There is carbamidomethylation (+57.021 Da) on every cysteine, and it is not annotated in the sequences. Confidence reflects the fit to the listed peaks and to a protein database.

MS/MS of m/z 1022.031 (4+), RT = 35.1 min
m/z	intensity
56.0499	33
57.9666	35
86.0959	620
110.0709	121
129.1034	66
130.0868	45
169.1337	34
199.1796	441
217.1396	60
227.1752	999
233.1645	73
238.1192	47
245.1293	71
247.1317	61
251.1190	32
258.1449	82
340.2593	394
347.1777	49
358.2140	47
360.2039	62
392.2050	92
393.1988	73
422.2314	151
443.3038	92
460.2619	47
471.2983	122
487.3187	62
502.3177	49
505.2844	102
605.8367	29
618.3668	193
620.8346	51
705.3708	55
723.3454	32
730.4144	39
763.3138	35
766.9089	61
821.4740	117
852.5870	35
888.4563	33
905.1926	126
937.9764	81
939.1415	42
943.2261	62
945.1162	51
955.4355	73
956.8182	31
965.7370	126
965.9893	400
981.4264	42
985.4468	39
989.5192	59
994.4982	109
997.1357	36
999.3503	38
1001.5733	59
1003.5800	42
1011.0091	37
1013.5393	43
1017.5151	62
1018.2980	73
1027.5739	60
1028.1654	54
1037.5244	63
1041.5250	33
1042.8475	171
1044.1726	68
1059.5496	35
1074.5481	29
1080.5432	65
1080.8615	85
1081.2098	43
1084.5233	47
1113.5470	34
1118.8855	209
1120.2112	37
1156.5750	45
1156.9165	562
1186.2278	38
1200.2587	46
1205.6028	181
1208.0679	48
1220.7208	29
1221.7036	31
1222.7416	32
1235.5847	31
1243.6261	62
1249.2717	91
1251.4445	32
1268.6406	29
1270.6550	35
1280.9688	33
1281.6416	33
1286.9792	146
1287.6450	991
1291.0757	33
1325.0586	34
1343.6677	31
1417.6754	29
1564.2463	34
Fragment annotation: 502.3177 is y4; 730.4144 is y6 +NN; 1027.5739 is y9 +PVT; 705.3708 is y13 2+; 1268.6406 is y22 2+; 1042.8475 is y27 3+; 1080.5432 is y28 3+ +I; 1118.8855 is y29 3+ +D; 1156.5750 is y30 3+ +L; 1205.6028 is y31 3+ +F; 1249.2717 is y32 3+ +M; 1286.9792 is y33 3+ +L; 227.1752 is b2 +IL; 340.2593 is b3 +L; 471.2983 is b4 +M; 618.3668 is b5 +F; 1270.6550 is b33 3+; 129.1034 is y1-H2O; 130.0868 is y1-NH3; 258.1449 is y2-H2O; 505.2844 is y9-H2O 2+; 199.1796 is a2; 443.3038 is a4; 1017.5151 is p-H2O 4+; 245.1293 is int LM; 358.2140 is int LLM; 86.0959 is imm(L/I); 110.0709 is imm(H)
Peptide call: ILLMFLDICTELSKLCQHFEALHSGTPVTNNLLEK
ID confidence: 90%
Lower-ranked matches: none
PTMs: only the fixed ones | Matched intensity: 46% | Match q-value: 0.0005 | Protein: Sperm acrosome associated 9 (SPACA9, F6V308) | Position in protein: 65-99

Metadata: Organism(s): Equus caballus. Sample conditions: material: spermatozoa; method: reversed-phase UHPLC, positive ESI, Q-TOF, auto MS/MS, label-free. The enzyme used for digestion was trypsin. Fragmentation mode: CID.